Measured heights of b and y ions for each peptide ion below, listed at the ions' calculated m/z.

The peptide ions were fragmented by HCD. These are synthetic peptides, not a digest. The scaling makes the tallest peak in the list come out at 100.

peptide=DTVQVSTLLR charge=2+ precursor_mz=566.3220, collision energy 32
175.119 13 y1
217.082 25 b2
288.203 6 y2
316.150 9 b3
401.287 7 y3
408.751 2 y7²⁺
444.209 12 b4
458.285 2 y8²⁺
502.335 12 y4
543.277 3 b5
589.367 100 y5
688.435 99 y6
816.494 98 y7
915.562 20 y8

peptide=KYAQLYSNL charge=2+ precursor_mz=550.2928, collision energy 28
132.102 30 y1
246.145 34 y2
292.166 6 b2
302.676 4 b5²⁺
333.177 23 y3
363.203 11 b3
384.208 9 b6²⁺
427.724 7 b7²⁺
491.261 17 b4
496.240 15 y4
604.345 100 b5
609.324 4 y5
737.383 4 y6
767.409 70 b6
854.441 40 b7
968.484 59 b8

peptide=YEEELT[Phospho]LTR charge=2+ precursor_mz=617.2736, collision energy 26
175.119 9 y1
276.167 17 y2
293.113 100 b2
389.251 12 y3
422.156 19 b3
535.742 4 y8²⁺
551.198 13 b4
570.265 13 y4
664.282 4 b5
683.349 14 y5
812.391 17 y6
941.434 67 y7
1070.477 21 y8

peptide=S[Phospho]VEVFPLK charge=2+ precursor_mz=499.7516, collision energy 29
147.113 37 y1
260.197 11 y2
357.250 60 y3
396.117 14 b3
504.318 41 y4
603.386 45 y5
732.429 100 y6

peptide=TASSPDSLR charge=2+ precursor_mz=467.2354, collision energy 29
173.092 35 b2
175.119 9 y1
260.124 4 b3
294.161 19 y5²⁺
337.677 4 y6²⁺
375.235 12 y3
490.262 5 y4
587.315 49 y5
674.347 23 y6
761.379 100 y7
832.416 7 y8

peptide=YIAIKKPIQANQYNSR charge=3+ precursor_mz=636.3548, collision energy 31
175.119 18 y1
277.155 59 b2
348.192 26 b3
376.194 15 y3
539.257 28 y4
595.799 21 y10²⁺
659.847 38 y11²⁺
667.316 23 y5
723.894 49 y12²⁺
780.436 26 y13²⁺
815.955 95 y14²⁺
852.396 36 y7
872.497 8 y15²⁺
980.454 26 y8
1093.538 5 y9
1190.591 100 y10
1318.686 10 y11

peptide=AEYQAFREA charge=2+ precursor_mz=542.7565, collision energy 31
201.087 61 b2
361.185 2 y6²⁺
364.150 8 b3
375.199 18 y3
442.717 6 y7²⁺
492.209 2 b4
522.267 40 y4
563.246 2 b5
593.304 100 y5
721.363 49 y6
866.416 2 b7
884.426 51 y7
995.458 3 b8
1013.469 2 y8

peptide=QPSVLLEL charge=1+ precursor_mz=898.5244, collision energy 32
226.119 38 b2
313.151 31 b3
412.219 62 b4
525.303 100 b5
638.387 62 b6
767.430 54 b7